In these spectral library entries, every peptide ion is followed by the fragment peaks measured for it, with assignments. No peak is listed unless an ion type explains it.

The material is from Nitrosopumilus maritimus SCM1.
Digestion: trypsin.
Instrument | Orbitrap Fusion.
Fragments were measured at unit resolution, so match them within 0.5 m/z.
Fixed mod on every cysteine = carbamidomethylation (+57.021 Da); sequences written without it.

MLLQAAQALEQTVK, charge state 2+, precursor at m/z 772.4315
129.1	174	y(1)-H2O
147.1	169	y(1)
217.2	899	a(2)
227.1	119	b(2)-H2O
245.1	808	b(2)
246.1	216	y(2)
347.3	196	y(3)
358.2	345	b(3)
457.3	69	y(4)-H2O
475.3	211	y(4)
486.3	144	b(4)
557.3	124	b(5)
604.3	220	y(5)
605.3	94	y(5) 13C
717.4	336	y(6)
718.4	120	y(6) 13C
788.5	415	y(7)
789.4	224	y(7) 13C
898.5	77	y(8)-H2O
899.5	167	y(8)-NH3
916.6	412	y(8)
917.6	216	y(8) 13C
987.6	865	y(9)
988.6	485	y(9) 13C
1041.6	104	y(10)-NH3 or a(10)
1058.6	999	y(10)
1169.7	223	a(11) or y(11)-NH3
1186.7	398	y(11)
1187.7	303	y(11) 13C
1299.8	135	y(12)
Reliability: confident, 99%

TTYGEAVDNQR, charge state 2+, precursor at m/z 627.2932
136.1	558	immonium Y
157.1	105	y(1)-H2O
175.2	347	y(1) or a(2)
185.1	112	b(2)-H2O
203.2	289	b(2)
286.2	24	y(2)-NH3
303.2	80	y(2)
348.2	113	b(3)-H2O
400.3	34	y(3)-NH3
405.3	23	b(4)-H2O
417.3	257	y(3)
418.3	51	y(3) 13C
423.3	35	b(4)
515.2	32	y(4)-NH3
526.3	92	y(9) 2+
532.3	367	y(4)
533.3	80	y(4) 13C
552.3	24	b(5)
605.3	37	b(6)-H2O
631.4	399	y(5)
632.4	112	y(5) 13C
702.4	605	y(6)
703.4	201	y(6) 13C
813.4	30	y(7)-H2O
831.4	275	y(7)
870.4	34	y(8)-H2O
871.5	42	y(8)-NH3
888.5	999	y(8)
889.5	435	y(8) 13C
1034.5	21	y(9)-NH3
1051.5	665	y(9)
1052.5	423	y(9) 13C
Reliability: confident, 99%

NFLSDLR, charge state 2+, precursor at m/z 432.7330
120.1	440	immonium F
158.1	25	y(1)-NH3
175.1	213	y(1)
234.2	561	a(2)
245.1	40	b(2)-NH3
262.1	112	b(2)
271.2	127	y(2)-NH3
288.2	999	y(2)
357.2	28	b(3)-H2O
375.2	63	b(3)
386.2	28	y(3)-NH3
403.3	58	y(3)
404.2	16	y(3) 13C
473.3	31	y(4)-NH3
474.3	11	y(4)-NH3 13C
490.3	441	y(4)
491.3	101	y(4) 13C
585.3	40	y(5)-H2O
603.4	653	y(5)
750.4	49	y(6)
751.4	17	y(6) 13C
Reliability: confident, 99%

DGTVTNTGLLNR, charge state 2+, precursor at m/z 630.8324
173.1	162	b(2)
175.1	53	y(1)
246.2	225	a(3)
256.1	393	b(3)-H2O
274.2	351	b(3)
289.2	119	y(2)
355.2	177	b(4)-H2O
373.1	62	b(4)
402.2	135	y(3)
456.3	84	b(5)-H2O
515.5	85	y(4)
572.4	368	y(5)
621.9	112	precursor-H2O 2+
655.4	52	y(6)-H2O
672.3	72	b(7)-NH3
673.5	236	y(6)
674.4	55	y(6) 13C
728.5	190	b(8)-H2O
787.5	422	y(7)
788.5	278	y(7) 13C
841.5	67	b(9)-H2O
871.5	297	y(8)-NH3
872.5	114	y(8)-NH3 13C
888.5	999	y(8)
889.5	578	y(8) 13C
987.6	195	y(9)
988.6	103	y(9) 13C
Reliability: confident, 99%

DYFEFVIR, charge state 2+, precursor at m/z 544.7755
120.0	404	immonium F
136.1	164	immonium Y
175.1	328	y(1)
251.1	999	a(2)
261.1	132	b(2)-H2O
271.2	78	y(2)-NH3
279.1	212	b(2)
387.2	89	y(3)
478.2	76	y(7)-H2O 2+
534.4	448	y(4)
663.5	580	y(5)
664.4	219	y(5) 13C
684.3	89	b(5)-H2O
810.5	620	y(6)
811.5	255	y(6) 13C
Reliability: confident, 99%

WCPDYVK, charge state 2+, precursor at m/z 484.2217
129.1	162	y(1)-H2O
130.1	278	y(1)-NH3
136.1	118	immonium Y
147.2	248	y(1)
228.2	103	y(2)-H2O
246.2	83	y(2)
319.2	214	a(2)
347.2	164	b(2)
409.3	217	y(3)
410.3	42	y(3) 13C
475.2	181	precursor-H2O 2+
524.3	80	y(4)
559.2	33	b(4)
603.4	60	y(5)-H2O
621.4	999	y(5)
622.4	374	y(5) 13C
763.4	36	y(6)-H2O
764.4	86	y(6)-NH3
781.4	245	y(6)
782.4	151	y(6) 13C
Reliability: confident, 99%